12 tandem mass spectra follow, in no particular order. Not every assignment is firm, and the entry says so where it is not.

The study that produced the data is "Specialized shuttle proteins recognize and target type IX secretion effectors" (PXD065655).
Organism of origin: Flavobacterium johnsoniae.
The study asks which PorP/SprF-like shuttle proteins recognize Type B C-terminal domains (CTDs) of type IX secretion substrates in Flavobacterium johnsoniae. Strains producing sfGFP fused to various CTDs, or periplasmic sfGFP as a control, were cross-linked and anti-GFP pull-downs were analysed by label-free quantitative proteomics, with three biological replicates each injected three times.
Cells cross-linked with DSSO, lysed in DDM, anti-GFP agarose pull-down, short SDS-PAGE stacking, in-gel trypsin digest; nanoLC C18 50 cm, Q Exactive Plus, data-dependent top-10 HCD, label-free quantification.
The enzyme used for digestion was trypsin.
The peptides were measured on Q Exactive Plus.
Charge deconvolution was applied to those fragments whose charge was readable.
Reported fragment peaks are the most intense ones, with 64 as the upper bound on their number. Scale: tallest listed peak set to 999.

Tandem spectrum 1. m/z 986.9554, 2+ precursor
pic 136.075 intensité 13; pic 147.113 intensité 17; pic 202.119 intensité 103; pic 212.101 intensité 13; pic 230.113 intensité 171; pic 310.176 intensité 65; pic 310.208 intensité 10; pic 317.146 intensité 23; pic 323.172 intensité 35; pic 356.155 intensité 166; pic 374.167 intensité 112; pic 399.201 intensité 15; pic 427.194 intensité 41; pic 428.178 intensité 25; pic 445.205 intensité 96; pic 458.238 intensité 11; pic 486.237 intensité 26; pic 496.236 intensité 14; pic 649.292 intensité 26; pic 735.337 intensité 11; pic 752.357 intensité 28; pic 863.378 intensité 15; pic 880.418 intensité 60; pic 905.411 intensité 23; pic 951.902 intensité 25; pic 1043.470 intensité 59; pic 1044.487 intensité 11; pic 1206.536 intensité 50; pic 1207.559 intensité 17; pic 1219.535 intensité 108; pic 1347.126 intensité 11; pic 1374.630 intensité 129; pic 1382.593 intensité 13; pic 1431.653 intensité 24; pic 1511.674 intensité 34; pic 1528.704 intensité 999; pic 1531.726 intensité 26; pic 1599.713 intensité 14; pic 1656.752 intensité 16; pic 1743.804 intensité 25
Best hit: (cam)-TASGAPGPAYYQQQADYK
Reliability: tentative, 55%
Lower-ranked matches: nothing close
Observed mass: 1971.896 Da
Annotated peaks: {"y1": 147.113, "y2": 310.176, "y4": 496.236, "y6": 752.357, "y7": 880.418, "y8": 1043.470, "y9": 1206.536, "y11": 1374.630, "y12": 1431.653, "y13": 1528.704, "y15": 1656.752, "y16": 1743.804, "b2": 230.113, "b3": 317.146, "b4": 374.167, "b5": 445.205, "y6-17": 735.337, "y7-17": 863.378, "y13-17": 1511.674, "b2-18": 212.101, "b4-18": 356.155, "b5-18": 427.194, "a2": 202.119, "int(APGP)": 323.172, "int(PGPAY)": 486.237, "imm(Y)": 136.075}

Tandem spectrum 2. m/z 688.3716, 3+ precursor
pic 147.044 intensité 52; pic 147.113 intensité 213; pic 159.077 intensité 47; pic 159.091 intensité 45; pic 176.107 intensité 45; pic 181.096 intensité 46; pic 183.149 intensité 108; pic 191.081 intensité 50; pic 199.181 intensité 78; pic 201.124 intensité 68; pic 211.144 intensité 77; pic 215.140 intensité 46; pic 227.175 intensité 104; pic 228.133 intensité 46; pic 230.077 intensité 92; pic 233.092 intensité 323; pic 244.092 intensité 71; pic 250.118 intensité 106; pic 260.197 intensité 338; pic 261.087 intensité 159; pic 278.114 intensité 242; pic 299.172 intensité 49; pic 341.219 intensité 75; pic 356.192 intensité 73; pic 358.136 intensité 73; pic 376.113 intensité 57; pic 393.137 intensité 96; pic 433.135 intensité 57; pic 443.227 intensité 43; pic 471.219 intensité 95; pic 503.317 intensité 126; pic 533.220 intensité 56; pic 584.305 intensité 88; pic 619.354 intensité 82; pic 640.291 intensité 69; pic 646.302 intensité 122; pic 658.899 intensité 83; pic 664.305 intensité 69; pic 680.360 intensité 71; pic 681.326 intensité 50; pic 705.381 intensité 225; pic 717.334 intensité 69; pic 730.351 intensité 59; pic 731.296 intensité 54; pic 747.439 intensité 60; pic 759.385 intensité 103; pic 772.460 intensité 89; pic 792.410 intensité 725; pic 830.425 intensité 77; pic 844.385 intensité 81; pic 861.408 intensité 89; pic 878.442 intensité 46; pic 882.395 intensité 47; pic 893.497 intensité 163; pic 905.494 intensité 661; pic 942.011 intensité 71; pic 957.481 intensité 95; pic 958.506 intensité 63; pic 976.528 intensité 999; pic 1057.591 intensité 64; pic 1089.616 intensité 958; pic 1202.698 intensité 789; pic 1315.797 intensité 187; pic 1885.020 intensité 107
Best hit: YNN(deam)GANLLLLAISSDKDLK
Reliability: firm, 98%
Lower-ranked matches: nothing close
Monoisotopic mass: 2062.0946 Da | Precursor mass error: -0.8 ppm | Observed mass: 2062.093 Da | Order not fixed by the main ion series: Y1-N2, G4-L7, S14-D15, K16-D17
Annotated peaks: {"y1": 147.113, "y2": 260.197, "y4": 503.317, "y6": 705.381, "y7": 792.410, "y8": 905.494, "y9": 976.528, "y10": 1089.616, "y11": 1202.698, "y12": 1315.797, "y17^2+": 893.497, "b2": 278.114, "b3": 393.137, "b8": 861.408, "y18-17^2+": 942.011, "b2-17": 261.087, "b3-17": 376.113, "b4-17": 433.135, "b7-17": 731.296, "b8-17": 844.385, "a2": 250.118, "int(LL-28)": 199.181, "int(IS)": 201.124, "int(LL)": 227.175, "int(NL)": 228.133, "int(NN(deam))": 230.077, "int(N(deam)GA)": 244.092, "int(ANL)": 299.172, "int(NLL)": 341.219, "int(GANL)": 356.192, "int(NN(deam)GA)": 358.136}

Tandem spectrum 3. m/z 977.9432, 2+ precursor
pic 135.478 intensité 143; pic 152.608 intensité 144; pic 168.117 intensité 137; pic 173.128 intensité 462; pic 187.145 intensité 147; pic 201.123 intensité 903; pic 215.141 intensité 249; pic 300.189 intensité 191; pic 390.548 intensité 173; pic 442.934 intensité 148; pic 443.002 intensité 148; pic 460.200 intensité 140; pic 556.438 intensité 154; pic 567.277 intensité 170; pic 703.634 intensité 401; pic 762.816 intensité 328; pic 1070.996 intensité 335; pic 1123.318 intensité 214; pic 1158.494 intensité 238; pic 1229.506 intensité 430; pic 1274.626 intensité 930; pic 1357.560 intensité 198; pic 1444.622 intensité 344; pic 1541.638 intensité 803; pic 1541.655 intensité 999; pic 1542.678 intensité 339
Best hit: TVVNPSQAND(cam)M(ox)SAYQEK
Reliability: fair, 65%
Lower-ranked matches: nothing close
Observed mass: 1953.872 Da
Annotated peaks: {"y4": 567.277, "y9": 1158.494, "y10": 1229.506, "y11": 1357.560, "y12": 1444.622, "y13": 1541.655, "b2": 201.123, "b3": 300.189, "y13-17^2+": 762.816, "a2": 173.128}

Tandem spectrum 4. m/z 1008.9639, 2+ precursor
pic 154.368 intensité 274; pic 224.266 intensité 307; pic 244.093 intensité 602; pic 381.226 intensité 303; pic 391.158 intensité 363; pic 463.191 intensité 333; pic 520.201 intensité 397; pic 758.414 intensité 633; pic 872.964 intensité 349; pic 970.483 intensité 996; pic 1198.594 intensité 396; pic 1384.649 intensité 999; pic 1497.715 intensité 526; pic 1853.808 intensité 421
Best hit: NEFEIGENNPDGVLQE(cam)R
Reliability: speculative, 35%
Lower-ranked matches: nothing close
Observed mass: 2015.913 Da
Annotated peaks: {"y6": 758.414, "y8": 970.483, "y10": 1198.594, "y12": 1384.649, "y13": 1497.715, "b2": 244.093, "b3": 391.158, "b4": 520.201}

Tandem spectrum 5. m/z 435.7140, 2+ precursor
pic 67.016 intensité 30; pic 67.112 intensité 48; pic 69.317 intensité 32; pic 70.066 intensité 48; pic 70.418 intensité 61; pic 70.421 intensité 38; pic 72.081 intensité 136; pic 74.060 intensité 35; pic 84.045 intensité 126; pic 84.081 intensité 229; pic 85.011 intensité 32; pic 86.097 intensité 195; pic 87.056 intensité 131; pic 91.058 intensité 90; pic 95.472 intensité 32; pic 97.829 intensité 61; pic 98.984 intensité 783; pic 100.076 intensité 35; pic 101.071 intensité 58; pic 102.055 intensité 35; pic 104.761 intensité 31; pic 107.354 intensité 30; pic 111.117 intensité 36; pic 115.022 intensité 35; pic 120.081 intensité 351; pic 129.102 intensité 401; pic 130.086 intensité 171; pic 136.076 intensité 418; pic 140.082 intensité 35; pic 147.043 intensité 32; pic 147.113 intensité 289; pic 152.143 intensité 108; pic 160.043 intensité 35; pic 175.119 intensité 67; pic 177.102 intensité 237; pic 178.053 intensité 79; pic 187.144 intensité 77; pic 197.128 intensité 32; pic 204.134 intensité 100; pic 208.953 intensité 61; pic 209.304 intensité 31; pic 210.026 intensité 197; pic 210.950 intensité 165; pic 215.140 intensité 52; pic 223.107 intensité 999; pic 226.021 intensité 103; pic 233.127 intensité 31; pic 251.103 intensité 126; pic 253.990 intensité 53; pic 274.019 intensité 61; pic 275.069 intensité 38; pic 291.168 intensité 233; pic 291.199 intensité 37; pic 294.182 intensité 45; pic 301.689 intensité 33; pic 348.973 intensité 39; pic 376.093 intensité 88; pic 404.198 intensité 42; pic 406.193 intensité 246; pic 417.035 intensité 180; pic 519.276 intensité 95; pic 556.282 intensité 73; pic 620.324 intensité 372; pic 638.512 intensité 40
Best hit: SYTLD(cam)SK
Reliability: speculative, 30%
Lower-ranked matches: nothing close
Observed mass: 869.413 Da
Annotated peaks: {"y1": 147.113, "y3": 406.193, "y4": 519.276, "y5": 620.324, "b2": 251.103, "y1-18": 129.102, "y1-17": 130.086, "a2": 223.107, "imm(T)": 74.060, "imm(K-17)": 84.081, "imm(L/I)": 86.097, "imm(Y)": 136.076}

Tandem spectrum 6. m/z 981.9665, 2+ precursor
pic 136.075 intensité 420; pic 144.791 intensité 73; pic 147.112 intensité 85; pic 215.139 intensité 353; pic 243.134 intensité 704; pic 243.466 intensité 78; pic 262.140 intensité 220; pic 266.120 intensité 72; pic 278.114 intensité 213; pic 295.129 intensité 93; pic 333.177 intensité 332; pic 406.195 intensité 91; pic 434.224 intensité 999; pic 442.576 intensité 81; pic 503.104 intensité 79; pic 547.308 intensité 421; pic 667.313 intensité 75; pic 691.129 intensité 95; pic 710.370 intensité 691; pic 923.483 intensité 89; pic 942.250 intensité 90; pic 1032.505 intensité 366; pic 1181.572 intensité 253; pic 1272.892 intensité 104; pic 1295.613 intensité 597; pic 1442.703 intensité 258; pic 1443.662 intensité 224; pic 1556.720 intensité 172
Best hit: no confident match
Observed mass: 1961.918 Da

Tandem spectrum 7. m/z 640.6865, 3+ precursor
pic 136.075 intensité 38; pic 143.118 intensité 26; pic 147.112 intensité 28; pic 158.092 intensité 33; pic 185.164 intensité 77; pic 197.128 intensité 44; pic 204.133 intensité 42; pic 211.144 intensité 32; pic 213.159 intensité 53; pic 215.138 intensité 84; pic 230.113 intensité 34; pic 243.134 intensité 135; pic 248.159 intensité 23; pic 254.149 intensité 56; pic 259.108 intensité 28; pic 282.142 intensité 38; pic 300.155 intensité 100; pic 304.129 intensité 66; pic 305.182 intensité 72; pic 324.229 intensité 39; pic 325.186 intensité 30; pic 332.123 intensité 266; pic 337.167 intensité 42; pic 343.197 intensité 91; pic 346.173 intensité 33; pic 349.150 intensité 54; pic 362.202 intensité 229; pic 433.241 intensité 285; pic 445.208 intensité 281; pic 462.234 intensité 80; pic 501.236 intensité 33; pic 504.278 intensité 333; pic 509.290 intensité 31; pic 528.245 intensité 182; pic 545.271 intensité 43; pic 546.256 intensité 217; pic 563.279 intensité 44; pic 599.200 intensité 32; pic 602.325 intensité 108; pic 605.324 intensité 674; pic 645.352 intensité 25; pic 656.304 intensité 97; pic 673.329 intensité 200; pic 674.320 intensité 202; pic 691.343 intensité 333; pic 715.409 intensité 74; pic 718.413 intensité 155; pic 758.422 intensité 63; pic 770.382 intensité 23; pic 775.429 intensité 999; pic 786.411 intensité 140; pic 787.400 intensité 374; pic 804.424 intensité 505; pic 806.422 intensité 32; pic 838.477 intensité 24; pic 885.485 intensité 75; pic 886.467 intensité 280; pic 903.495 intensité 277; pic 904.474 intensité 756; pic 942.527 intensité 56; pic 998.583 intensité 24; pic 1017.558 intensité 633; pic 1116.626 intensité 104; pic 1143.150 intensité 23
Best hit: (cam)-QYLTQIVIEGITAAGGTK
Reliability: tentative, 40%
Lower-ranked matches: nothing close
Observed mass: 1919.038 Da
Annotated peaks: {"y1": 147.112, "y2": 248.159, "y3": 305.182, "y4": 362.202, "y5": 433.241, "y6": 504.278, "y7": 605.324, "y8": 718.413, "y9": 775.429, "y10": 904.474, "y11": 1017.558, "y12": 1116.626, "b2": 349.150, "b3": 462.234, "b4": 563.279, "b5": 691.343, "b6": 804.424, "b7": 903.495, "b2-17": 332.123, "b3-17": 445.208, "b4-18": 545.271, "b4-17": 546.256, "b5-18": 673.329, "b5-17": 674.320, "b6-18": 786.411, "b6-17": 787.400, "b7-18": 885.485, "b7-17": 886.467, "a1": 158.092, "int(IV-28)": 185.164, "int(LT-18)": 197.128, "int(IV)": 213.159, "int(LT)": 215.138, "int(TQ)": 230.113, "int(IE)": 243.134, "int(IEG)": 300.155, "int(LTQ-18)": 325.186, "int(LTQ)": 343.197, "imm(Y)": 136.075}

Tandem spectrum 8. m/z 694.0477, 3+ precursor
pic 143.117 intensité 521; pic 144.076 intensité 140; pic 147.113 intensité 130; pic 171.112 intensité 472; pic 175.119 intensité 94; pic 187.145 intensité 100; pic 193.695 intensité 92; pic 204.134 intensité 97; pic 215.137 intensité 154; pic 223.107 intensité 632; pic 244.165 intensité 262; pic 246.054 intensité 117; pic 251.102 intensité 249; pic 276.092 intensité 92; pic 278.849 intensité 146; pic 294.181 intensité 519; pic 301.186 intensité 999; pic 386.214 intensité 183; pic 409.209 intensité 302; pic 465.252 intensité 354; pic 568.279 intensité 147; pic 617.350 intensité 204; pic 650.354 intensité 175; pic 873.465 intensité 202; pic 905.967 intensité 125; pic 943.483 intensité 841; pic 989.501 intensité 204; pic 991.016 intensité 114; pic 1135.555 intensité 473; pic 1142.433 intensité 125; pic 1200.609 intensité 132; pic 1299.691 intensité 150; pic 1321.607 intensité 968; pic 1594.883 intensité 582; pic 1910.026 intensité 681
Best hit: VAVS(fo)TPVVVEKPAENTGGGIK
Reliability: speculative, 35%
Lower-ranked matches: nothing close
Observed mass: 2079.121 Da
Annotated peaks: {"y1": 147.113, "y10": 943.483, "y12": 1200.609, "y13": 1299.691, "y13^2+": 650.354, "y16": 1594.883, "y18^2+": 905.967, "y19": 1910.026, "y20^2+": 991.016, "b2": 171.112, "b18-18^2+": 873.465, "a2": 143.117}

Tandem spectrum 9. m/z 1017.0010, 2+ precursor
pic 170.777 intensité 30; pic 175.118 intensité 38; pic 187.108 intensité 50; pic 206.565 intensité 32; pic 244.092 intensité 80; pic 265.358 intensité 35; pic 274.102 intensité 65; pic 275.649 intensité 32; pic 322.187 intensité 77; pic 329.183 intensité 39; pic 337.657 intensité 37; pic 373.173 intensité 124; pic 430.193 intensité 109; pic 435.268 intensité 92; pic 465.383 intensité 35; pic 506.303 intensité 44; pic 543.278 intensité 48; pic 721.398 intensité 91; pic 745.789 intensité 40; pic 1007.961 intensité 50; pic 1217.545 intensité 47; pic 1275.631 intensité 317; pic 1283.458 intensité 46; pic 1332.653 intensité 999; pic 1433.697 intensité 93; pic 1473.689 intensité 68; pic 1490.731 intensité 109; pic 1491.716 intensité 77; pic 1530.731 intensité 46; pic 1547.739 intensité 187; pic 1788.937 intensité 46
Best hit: VSADINTPLND(cam)DNTALFR
Reliability: speculative, 35%
Lower-ranked matches: VSADINTPLNDD(cam)NTALFR [speculative, 35%]
These differ only in where the modification sits.
Observed mass: 2031.987 Da
Annotated peaks for the first candidate: {"y1": 175.118, "y2": 322.187, "y3": 435.268, "y4": 506.303, "y6": 721.398, "y11": 1332.653, "y12": 1433.697, "y13": 1547.739, "b2": 187.108, "b4": 373.173, "int(SAD)": 274.102, "int(INT)": 329.183}

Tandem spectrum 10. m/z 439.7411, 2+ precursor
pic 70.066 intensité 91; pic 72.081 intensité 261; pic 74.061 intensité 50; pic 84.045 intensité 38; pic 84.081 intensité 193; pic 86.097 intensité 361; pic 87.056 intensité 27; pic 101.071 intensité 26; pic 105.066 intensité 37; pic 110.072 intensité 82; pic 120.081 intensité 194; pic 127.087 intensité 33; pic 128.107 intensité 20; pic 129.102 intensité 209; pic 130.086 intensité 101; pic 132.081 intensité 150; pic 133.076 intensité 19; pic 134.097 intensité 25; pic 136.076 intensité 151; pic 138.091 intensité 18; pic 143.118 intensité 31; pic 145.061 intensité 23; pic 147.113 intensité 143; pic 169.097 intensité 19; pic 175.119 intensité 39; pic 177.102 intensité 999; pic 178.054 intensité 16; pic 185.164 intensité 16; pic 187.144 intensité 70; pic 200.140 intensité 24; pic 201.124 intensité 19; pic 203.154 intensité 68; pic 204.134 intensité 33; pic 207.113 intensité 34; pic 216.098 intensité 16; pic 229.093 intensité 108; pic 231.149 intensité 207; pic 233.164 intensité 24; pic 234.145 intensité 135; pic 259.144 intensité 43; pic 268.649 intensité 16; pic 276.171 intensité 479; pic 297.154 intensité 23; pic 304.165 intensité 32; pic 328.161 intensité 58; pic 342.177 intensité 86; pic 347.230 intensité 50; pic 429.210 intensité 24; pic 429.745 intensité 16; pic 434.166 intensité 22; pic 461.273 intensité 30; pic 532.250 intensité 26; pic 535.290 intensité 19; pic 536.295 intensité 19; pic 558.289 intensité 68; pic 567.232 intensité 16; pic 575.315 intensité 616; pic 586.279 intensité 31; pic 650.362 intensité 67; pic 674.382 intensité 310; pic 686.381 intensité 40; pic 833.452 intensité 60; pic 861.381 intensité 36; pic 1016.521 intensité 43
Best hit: (cam)-FVNNLSK
Reliability: good, 85%
Lower-ranked matches: nothing close
Monoisotopic mass: 877.4658 Da | Precursor mass error: +2.1 ppm | Observed mass: 877.468 Da | Order not fixed by the main ion series: none
Annotated peaks: {"y1": 147.113, "y2": 234.145, "y3": 347.230, "y4": 461.273, "y5": 575.315, "y6": 674.382, "b2": 304.165, "b4": 532.250, "y1-18": 129.102, "y1-17": 130.086, "y5-17": 558.289, "a1": 177.102, "a2": 276.171, "int(LS)": 201.124, "int(NN)": 229.093, "int(VNN)": 328.161, "int(NNL)": 342.177, "int(NNLS)": 429.210, "imm(V)": 72.081, "imm(K-17)": 84.081, "imm(L/I)": 86.097, "imm(N)": 87.056, "imm(F)": 120.081}

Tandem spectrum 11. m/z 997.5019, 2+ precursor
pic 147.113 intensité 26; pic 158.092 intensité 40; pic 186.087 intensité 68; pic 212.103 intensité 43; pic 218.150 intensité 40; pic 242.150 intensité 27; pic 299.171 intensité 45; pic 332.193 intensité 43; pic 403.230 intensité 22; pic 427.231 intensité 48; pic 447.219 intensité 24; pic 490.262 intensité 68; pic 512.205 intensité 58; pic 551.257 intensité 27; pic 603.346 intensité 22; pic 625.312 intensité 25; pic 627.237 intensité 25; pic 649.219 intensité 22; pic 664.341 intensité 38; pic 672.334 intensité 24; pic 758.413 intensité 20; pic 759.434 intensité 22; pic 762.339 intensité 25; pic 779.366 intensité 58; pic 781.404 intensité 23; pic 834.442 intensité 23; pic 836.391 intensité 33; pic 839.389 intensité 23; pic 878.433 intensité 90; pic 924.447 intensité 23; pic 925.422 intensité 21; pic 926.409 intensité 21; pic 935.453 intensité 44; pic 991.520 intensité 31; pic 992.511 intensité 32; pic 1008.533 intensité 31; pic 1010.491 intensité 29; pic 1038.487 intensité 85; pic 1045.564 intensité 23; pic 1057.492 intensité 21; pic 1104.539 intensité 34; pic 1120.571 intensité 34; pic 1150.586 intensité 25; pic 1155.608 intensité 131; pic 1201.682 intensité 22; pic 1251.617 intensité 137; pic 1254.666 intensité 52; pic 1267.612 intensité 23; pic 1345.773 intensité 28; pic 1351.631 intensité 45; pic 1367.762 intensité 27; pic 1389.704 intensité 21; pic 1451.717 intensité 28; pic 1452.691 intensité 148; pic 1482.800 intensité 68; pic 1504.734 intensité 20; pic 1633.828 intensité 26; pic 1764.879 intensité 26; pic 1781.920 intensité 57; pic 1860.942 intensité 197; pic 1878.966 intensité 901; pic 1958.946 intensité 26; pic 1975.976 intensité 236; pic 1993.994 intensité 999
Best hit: unidentified
Observed mass: 1992.989 Da

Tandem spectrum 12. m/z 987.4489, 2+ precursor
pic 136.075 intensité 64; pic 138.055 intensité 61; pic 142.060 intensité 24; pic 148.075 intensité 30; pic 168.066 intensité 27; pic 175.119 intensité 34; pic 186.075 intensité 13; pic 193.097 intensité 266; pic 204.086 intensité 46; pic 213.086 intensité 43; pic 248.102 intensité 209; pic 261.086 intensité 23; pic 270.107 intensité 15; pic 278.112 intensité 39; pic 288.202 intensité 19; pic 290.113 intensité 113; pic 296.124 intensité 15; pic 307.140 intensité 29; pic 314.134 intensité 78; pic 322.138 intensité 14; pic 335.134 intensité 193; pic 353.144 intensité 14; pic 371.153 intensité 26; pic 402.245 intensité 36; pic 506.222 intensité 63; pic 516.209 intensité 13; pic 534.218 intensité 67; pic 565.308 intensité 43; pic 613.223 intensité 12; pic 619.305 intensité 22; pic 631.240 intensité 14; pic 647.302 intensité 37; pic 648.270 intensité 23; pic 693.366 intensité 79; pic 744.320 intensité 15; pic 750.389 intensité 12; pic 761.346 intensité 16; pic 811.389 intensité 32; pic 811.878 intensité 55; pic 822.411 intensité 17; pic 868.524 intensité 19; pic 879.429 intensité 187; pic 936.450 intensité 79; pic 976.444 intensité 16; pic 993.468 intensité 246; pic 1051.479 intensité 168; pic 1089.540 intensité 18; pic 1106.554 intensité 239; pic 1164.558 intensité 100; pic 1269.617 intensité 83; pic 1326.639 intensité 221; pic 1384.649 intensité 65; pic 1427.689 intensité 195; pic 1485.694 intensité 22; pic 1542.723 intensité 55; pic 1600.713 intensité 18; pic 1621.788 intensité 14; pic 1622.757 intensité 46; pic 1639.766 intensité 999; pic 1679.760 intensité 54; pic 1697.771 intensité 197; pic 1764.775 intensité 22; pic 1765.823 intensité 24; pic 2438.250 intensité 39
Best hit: (cam)-YNPDTGYLNGEQYNIR
Reliability: fair, 65%
Lower-ranked matches: nothing close
Observed mass: 1972.883 Da
Annotated peaks: {"y1": 175.119, "y2": 288.202, "y3": 402.245, "y4": 565.308, "y5": 693.366, "y6": 822.411, "y7": 879.429, "y8": 993.468, "y9": 1106.554, "y10": 1269.617, "y11": 1326.639, "y12": 1427.689, "y13": 1542.723, "y14": 1639.766, "b2": 335.134, "y8-17": 976.444, "y9-17": 1089.540, "y14-18^2+": 811.389, "y14-17^2+": 811.878, "b5-17": 631.240, "a1": 193.097, "a2": 307.140, "int(PD)": 213.086, "int(YN)": 278.112, "int(PDT-18)": 296.124, "int(PDT)": 314.134, "int(TGY)": 322.138, "int(PDTG)": 371.153, "int(PDTGY)": 534.218, "int(PDTGYL)": 647.302, "imm(Y)": 136.075}